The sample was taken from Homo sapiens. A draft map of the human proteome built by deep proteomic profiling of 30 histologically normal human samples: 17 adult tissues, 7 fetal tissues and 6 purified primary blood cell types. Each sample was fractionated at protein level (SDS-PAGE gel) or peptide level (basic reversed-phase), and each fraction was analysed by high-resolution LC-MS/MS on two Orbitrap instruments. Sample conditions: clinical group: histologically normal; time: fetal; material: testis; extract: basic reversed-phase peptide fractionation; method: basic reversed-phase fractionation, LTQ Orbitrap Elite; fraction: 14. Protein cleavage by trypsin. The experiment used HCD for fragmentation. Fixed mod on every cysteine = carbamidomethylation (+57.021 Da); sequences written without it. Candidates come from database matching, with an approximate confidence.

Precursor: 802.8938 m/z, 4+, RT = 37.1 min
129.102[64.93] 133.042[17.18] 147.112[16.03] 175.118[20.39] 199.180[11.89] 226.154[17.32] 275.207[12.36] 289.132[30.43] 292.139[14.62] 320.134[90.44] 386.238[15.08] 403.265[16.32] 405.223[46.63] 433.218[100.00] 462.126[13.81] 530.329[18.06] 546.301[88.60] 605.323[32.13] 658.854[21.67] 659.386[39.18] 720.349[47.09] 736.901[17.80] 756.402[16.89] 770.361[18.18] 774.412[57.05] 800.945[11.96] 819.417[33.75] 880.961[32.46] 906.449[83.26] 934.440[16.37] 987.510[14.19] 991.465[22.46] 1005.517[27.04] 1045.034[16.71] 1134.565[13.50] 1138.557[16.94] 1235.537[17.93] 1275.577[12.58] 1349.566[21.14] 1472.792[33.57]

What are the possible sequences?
{"[-17.0265]-QAHILLDCGEDNVCKPKLEVSVDSDQKK": "99%"}

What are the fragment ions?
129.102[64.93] [y1-H2O] 133.042[17.18] [immonium C(cam)] 147.112[16.03] [y1] 175.118[20.39] [unassigned] 199.180[11.89] [unassigned] 226.154[17.32] [int(KP)] 275.207[12.36] [y2] 289.132[30.43] [int(CK)] 292.139[14.62] [a3] 320.134[90.44] [b3] 386.238[15.08] [y3-NH3] 403.265[16.32] [y3] 405.223[46.63] [a4] 433.218[100.00] [b4] 462.126[13.81] [int(DCGE)] 530.329[18.06] [unassigned] 546.301[88.60] [b5] 605.323[32.13] [y5] 658.854[21.67] [unassigned] 659.386[39.18] [b6] 720.349[47.09] [y6] 736.901[17.80] [y13++] 756.402[16.89] [b7-H2O] 770.361[18.18] [unassigned] 774.412[57.05] [b7] 800.945[11.96] [y14++] 819.417[33.75] [y7] 880.961[32.46] [y15++] 906.449[83.26] [y8] 934.440[16.37] [b8] 987.510[14.19] [y17++] 991.465[22.46] [b9] 1005.517[27.04] [y9] 1045.034[16.71] [y18++] 1134.565[13.50] [y10] 1138.557[16.94] [unassigned] 1235.537[17.93] [b11] 1275.577[12.58] [unassigned] 1349.566[21.14] [b12] 1472.792[33.57] [y13]

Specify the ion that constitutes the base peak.
Identity of m/z 433.218: b4 - the first 4 residues (QAHI), charge 1+.